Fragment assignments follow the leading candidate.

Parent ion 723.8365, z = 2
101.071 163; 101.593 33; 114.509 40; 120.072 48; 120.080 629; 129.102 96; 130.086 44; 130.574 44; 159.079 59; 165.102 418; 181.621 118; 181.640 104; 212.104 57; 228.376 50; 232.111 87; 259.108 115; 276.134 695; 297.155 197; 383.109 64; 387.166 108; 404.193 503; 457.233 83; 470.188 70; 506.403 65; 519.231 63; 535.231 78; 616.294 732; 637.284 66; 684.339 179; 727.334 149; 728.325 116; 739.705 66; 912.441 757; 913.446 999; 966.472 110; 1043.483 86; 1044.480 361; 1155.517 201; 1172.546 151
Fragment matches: 912.44 (y8); 616.29 (y5); 276.13 (b2); 120.08 (immonium F); 404.19 (b3); 297.16 (internal PAQ); 101.07 (immonium Q); 259.11 (b2-NH3); 387.17 (b3-NH3); 129.10 (y1-H2O); 1043.48 (y9); 535.23 (b4); 470.19 (internal PNEE); 212.10 (internal PN); 130.09 (y1-NH3)
Peptide call: FQQMPAQPNEEK, 0.90
Modifications: none; Theoretical neutral mass: 1445.6609 Da; Mass error: -1.7 ppm; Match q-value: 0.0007; Measured neutral mass: 1445.658 Da; Residues the ladder does not order: F1-Q2, P5-Q7, P8-K12

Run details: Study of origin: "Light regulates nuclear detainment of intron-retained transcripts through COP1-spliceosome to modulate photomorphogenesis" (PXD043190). The sample was prepared from Arabidopsis thaliana. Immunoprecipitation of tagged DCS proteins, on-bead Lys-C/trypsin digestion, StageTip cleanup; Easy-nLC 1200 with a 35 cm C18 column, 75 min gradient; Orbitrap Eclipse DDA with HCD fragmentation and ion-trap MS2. The sample: genotype: DCS2 overexpression (YFP tag); treatment: immunoprecipitation bait DCS2 (YFP tag). Proteins were subjected to digestion with trypsin. Precursor fragmentation: HCD.